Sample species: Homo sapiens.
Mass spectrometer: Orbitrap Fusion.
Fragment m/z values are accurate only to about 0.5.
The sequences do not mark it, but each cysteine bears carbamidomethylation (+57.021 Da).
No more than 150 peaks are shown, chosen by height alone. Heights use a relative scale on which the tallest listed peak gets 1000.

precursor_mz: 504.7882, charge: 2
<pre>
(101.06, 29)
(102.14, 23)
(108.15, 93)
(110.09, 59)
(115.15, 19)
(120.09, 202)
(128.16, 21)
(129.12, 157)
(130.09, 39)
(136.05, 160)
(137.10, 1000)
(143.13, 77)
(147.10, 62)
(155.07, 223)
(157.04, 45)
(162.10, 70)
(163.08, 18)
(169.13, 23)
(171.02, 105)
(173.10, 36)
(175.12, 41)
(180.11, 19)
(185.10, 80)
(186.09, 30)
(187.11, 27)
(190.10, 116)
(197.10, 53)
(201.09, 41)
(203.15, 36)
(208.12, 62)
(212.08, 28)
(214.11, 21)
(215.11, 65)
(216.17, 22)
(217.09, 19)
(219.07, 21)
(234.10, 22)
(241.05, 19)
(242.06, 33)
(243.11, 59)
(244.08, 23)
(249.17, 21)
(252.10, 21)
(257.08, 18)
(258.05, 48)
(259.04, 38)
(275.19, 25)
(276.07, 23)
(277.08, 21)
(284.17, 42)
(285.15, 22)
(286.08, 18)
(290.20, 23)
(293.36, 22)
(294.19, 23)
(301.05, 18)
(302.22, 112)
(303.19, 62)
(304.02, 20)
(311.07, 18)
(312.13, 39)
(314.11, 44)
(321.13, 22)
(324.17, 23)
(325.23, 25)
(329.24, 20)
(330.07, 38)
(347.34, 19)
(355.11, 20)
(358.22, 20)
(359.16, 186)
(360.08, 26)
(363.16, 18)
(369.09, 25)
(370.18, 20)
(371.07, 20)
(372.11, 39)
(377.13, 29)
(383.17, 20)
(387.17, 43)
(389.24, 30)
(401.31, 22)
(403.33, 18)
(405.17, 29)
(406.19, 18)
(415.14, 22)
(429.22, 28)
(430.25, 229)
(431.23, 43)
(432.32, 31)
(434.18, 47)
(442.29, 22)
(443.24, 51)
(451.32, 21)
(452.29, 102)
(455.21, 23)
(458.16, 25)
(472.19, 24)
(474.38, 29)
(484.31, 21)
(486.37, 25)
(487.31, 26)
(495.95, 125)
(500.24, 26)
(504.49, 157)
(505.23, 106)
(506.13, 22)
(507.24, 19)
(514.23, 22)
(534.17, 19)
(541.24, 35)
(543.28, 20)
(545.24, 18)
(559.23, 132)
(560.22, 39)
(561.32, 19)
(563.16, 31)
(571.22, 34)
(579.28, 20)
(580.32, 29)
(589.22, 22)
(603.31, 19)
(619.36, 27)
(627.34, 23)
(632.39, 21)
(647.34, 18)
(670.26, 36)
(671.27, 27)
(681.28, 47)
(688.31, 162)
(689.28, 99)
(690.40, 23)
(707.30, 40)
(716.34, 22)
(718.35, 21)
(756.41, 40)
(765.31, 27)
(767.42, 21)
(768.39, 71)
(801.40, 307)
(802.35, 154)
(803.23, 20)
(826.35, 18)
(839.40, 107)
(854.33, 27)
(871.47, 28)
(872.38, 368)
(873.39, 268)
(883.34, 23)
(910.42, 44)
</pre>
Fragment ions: 155.07 (y1); 302.22 (y2); 359.16 (y3); 430.25 (y4); 559.23 (y5); 688.31 (y6); 801.40 (y7); 872.38 (y8); 208.12 (b2); 321.13 (b3); 707.30 (b7); 137.10 (y1-H2O); 284.17 (y2-H2O); 541.24 (y5-H2O); 670.26 (y6-H2O); 190.10 (b2-H2O); 495.95 (parent-H2O²⁺); 120.09 (Imm-F); 360.08 (y3 iso1); 431.23 (y4 iso1); 560.22 (y5 iso1); 802.35 (y7 iso1)
First choice: K(+8.01)ALEEAGFK(+8.01), 0.99
Chemical formula: C33[13C]12H73N7[15N]4O14
Calculated monoisotopic mass: 1007.5622 Da
Precursor error: -0.4 ppm
Bonds covered: 8 of 8
Protein: Calpain-2 catalytic subunit (CAPN2, P17655)
Taxon: Homo sapiens
Precursor neutral mass: 1007.562 Da
Order taken from the database: none